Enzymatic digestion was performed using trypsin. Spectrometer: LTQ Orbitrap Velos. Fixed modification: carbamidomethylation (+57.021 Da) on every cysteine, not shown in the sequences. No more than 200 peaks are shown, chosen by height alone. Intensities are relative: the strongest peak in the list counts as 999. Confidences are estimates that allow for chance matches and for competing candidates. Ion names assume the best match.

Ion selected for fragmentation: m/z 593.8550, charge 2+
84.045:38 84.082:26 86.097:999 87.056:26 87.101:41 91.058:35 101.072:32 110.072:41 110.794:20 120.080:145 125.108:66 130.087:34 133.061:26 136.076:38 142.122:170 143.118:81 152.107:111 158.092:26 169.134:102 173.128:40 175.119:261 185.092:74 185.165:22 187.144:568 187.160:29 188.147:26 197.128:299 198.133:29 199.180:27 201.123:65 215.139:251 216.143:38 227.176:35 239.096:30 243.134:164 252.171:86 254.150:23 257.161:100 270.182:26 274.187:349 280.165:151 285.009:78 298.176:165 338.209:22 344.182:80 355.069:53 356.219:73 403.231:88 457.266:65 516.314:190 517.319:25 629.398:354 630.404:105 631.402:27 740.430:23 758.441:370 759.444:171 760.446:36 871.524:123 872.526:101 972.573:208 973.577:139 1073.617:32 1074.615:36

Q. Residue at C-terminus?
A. R = arginine.

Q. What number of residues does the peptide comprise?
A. Residue count: 10.

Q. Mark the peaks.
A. y1 at 175.119 | y2 at 274.187 | y3 at 403.231 | y4 at 516.314 | y5 at 629.398 | y6 at 758.441 | y7 at 871.524 | y8 at 972.573 | y9 at 1073.617 | b2 at 215.139 | y1-NH3 at 158.092 | y2-NH3 at 257.161 | y6-H2O at 740.430 | b2-H2O at 197.128 | b3-H2O at 298.176 | a2 at 187.144 | internal LL-CO at 199.180 | internal LL at 227.176 | internal LE at 243.134 | internal LEL-H2O at 338.209 | internal TLE at 344.182 | internal LEL at 356.219 | internal TLEL at 457.266 | immonium E-H2O at 84.045 | immonium L/I at 86.097 | immonium L/I isotope at 87.101 | a2 isotope at 188.147 | b2-H2O isotope at 198.133 | b2 isotope at 216.143 | y4 isotope at 517.319 | y5 isotope at 630.404 | y5 2nd isotope at 631.402 | y6 isotope at 759.444 | y6 2nd isotope at 760.446 | y7 isotope at 872.526 | y8 isotope at 973.577 | y9 isotope at 1074.615

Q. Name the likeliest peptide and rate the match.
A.
- LTTLELLEVR: almost certain, 99%

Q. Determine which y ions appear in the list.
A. y1, y2, y3, y4, y5, y6, y7, y8 and y9.

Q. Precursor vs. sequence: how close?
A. Calculation gives m/z 593.8557, hence an error of -1.2 ppm.

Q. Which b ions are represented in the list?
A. b2.

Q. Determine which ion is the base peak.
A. That peak, m/z 86.097, is immonium L/I: the immonium ion of leucine or isoleucine.